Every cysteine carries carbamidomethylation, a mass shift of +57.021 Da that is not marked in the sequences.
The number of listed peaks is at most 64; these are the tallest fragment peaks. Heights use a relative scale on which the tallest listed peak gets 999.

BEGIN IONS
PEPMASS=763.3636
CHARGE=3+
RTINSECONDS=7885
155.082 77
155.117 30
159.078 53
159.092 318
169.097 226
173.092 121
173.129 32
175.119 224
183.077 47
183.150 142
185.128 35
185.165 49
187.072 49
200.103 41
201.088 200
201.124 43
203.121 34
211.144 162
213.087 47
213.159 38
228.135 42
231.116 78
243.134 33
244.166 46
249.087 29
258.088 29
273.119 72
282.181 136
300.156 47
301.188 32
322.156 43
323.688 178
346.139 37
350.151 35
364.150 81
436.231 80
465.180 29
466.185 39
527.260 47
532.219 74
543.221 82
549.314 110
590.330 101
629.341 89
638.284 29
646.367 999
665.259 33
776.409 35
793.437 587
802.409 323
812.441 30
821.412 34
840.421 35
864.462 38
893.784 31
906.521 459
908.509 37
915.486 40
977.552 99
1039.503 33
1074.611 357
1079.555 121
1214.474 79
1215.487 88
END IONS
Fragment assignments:
m/z 175.119: y1 +R
m/z 436.231: y3 +FN
m/z 549.314: y4 +L
m/z 646.367: y5 +P
m/z 323.688: y5^2+
m/z 793.437: y6 +F
m/z 906.521: y7 +L
m/z 977.552: y8 +A
m/z 1074.611: y9 +P
m/z 201.088: b2 +EA
m/z 364.150: b3 +Y
m/z 665.259: b5 +WD
m/z 1214.474: b11
m/z 629.341: y5-NH3
m/z 776.409: y6-NH3
m/z 183.077: b2-H2O
m/z 346.139: b3-H2O
m/z 532.219: b4-H2O
m/z 173.092: a2
m/z 159.078: int(TG)
m/z 169.097: int(PA)
m/z 183.150: int(PL-CO)
m/z 185.128: int(AL)
m/z 211.144: int(PL)
m/z 273.119: int(TGN)
m/z 282.181: int(PAL)
m/z 322.156: int(YW-CO)
m/z 350.151: int(YW)
m/z 465.180: int(YWD)
m/z 159.092: imm(W)
m/z 1215.487: b11 M+1
Putative peptide: EAYWDGGYTGNPALFPLFNR [near certain]
Molecular formula: C108H146N26O30
Monoisotopic mass: 2287.0698 Da
Precursor mass error: -0.4 ppm
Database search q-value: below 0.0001
Protein match: Phospholipase, patatin-like family (SPO2064, Q5LRR1)
Organism: Ruegeria pomeroyi
Observed mass: 2287.069 Da
Apparently also in the isolation window: GSEVGAHILSGAVLDPCGLDALIPDWKEK, 4+, precursor 762.64. Ions: y4 590.330, y6 802.409, b9 864.462, b12 1079.555

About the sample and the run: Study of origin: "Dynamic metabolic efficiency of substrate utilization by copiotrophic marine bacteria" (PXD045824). Species in the dataset: Alteromonas macleodii and Ruegeria pomeroyi DSS-3. Proteolysis was carried out with trypsin. Tandem mass spectra were obtained on Orbitrap Fusion.